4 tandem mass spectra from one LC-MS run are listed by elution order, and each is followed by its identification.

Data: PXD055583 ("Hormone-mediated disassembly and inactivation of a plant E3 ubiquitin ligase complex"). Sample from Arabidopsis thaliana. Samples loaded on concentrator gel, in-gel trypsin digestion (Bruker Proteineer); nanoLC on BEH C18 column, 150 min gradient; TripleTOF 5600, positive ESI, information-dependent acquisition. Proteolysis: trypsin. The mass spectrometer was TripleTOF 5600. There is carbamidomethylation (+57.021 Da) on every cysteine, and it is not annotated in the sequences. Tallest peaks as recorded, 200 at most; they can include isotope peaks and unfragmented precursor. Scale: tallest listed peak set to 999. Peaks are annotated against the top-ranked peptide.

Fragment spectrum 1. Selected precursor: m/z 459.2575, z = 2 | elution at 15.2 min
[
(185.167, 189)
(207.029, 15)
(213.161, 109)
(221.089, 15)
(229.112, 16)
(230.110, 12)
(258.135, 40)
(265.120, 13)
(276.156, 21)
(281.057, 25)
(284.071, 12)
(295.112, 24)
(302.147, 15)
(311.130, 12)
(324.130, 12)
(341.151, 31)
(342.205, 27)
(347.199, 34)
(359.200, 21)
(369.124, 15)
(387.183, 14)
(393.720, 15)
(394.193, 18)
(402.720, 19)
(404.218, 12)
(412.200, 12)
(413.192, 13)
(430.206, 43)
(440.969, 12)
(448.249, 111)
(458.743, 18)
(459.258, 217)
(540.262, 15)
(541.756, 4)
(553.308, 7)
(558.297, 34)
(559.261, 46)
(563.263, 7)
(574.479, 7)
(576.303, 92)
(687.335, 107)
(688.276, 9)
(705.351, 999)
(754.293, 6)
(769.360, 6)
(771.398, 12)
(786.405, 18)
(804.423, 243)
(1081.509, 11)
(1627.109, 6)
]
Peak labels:
185.167 a2
213.161 b2
276.156 y2
342.205 b3
347.199 y3
394.193 y7-NH3(2+)
402.720 y7(2+)
448.249 y4
459.258 prec(2+)
553.308 b5-H2O
558.297 y5-H2O
559.261 y5-NH3
576.303 y5
687.335 y6-H2O
705.351 y6
771.398 b7
786.405 y7-H2O
804.423 y7
Best candidate: LVEQTAEK [99%]
Monoisotopic mass: 916.4866 Da
Backbone bonds with an ion: 7 of 7
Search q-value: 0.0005
Precursor neutral mass: 916.500 Da

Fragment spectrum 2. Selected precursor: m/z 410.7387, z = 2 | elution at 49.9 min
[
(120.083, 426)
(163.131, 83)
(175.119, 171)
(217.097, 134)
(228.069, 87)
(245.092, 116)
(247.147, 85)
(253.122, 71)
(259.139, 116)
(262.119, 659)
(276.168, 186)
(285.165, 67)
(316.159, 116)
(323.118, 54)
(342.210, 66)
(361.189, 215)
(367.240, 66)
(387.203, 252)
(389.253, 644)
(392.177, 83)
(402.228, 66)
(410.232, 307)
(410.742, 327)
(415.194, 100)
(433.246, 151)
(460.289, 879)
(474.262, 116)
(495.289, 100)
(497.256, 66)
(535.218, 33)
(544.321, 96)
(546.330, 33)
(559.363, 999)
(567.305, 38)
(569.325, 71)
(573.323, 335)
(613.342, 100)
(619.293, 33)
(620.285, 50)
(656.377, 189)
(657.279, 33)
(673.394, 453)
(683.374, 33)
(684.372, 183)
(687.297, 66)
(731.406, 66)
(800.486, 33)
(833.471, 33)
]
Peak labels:
120.083 imm F
175.119 y1
245.092 b2-NH3
259.139 y2-NH3
262.119 b2
276.168 y2
361.189 b3
389.253 y3
402.228 prec-NH3(2+)
410.742 prec(2+)
415.194 b4-NH3
460.289 y4
559.363 y5
656.377 y6-NH3
673.394 y6
Best candidate: FNVAITR [99%]
Monoisotopic mass: 819.4603 Da
Backbone bonds with an ion: 6 of 6
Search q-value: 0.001
Precursor neutral mass: 819.463 Da

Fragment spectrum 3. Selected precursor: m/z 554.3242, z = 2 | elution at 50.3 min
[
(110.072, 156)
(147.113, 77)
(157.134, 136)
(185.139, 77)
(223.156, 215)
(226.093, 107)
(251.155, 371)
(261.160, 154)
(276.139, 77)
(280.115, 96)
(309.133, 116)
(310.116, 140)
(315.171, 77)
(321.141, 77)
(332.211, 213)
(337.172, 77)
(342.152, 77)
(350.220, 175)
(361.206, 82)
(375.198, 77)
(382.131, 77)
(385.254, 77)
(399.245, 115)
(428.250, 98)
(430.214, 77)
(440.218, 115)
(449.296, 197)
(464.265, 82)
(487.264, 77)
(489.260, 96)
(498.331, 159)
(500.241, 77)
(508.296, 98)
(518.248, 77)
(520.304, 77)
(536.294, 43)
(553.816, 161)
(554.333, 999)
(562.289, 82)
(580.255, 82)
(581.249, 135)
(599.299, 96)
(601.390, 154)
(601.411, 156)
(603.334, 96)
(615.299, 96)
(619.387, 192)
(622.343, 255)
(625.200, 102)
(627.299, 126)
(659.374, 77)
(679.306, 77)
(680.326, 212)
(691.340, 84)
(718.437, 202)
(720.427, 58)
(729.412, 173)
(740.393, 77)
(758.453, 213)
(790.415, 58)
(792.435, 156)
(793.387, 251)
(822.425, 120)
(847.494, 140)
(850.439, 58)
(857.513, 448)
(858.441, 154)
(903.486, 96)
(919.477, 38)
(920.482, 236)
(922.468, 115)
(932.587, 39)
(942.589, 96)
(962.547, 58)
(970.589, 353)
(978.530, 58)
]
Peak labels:
110.072 imm H
147.113 y1
223.156 a2
251.155 b2
261.160 y2
332.211 b3-H2O
350.220 b3
449.296 b4
489.260 y4
554.333 prec(2+)
601.390 b6-H2O
619.387 b6
659.374 y6
758.453 y7
847.494 b8
857.513 y8
970.589 y9
Best candidate: HLVVGLVENK [90%]
Monoisotopic mass: 1106.6448 Da
Backbone bonds with an ion: 7 of 9
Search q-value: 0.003
Precursor neutral mass: 1106.634 Da

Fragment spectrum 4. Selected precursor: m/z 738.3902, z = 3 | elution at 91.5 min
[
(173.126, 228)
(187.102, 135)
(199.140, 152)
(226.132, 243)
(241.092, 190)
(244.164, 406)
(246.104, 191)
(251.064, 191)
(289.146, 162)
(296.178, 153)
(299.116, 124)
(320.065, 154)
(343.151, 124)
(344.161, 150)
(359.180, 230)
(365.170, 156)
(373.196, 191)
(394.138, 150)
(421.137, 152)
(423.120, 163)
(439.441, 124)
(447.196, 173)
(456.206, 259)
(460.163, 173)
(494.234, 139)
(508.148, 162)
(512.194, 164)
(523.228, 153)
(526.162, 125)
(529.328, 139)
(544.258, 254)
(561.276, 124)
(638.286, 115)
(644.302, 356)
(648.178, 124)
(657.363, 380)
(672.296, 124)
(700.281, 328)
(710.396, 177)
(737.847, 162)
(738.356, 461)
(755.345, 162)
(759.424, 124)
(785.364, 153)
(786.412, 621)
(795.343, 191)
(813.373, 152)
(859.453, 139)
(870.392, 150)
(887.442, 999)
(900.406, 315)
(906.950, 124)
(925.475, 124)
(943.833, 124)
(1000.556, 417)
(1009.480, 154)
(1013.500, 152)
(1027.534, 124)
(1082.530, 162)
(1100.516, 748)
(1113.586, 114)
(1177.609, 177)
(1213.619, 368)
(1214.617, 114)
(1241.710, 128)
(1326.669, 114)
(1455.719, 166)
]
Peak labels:
173.126 a2
244.164 y2
456.206 y4-NH3
657.363 y6
700.281 int PTEQED
786.412 y7
887.442 y8
906.950 y16(2+)
1100.516 b10
1213.619 b11
1214.617 b11 M+1
1326.669 b12
Best candidate: VTLSPTEQEDIITELANDPK [90%]
Monoisotopic mass: 2212.1111 Da
Backbone bonds with an ion: 7 of 19
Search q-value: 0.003
Precursor neutral mass: 2212.149 Da